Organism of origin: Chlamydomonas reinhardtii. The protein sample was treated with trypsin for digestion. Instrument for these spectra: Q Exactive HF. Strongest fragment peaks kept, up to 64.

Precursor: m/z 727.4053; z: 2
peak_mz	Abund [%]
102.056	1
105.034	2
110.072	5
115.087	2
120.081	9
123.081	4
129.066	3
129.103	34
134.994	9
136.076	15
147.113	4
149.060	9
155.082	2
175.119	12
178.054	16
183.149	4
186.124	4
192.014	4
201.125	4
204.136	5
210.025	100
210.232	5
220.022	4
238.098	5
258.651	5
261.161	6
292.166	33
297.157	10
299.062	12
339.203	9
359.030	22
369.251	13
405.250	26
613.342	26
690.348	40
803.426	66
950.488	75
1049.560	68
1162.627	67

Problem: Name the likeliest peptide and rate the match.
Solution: YKLVFLGDQSVGK (0.99)

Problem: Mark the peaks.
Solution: 120.081 (Imm-F), 129.103 (y1-H2O), 136.076 (Imm-Y), 147.113 (y1), 186.124 (y2-H2O), 204.136 (y2), 261.161 (int. FL), 292.166 (b2), 405.250 (b3), 690.348 (y7), 803.426 (y8), 950.488 (y9), 1049.560 (y10)

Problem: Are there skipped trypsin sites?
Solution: 1, after K2.

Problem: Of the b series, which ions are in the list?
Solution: b2 and b3.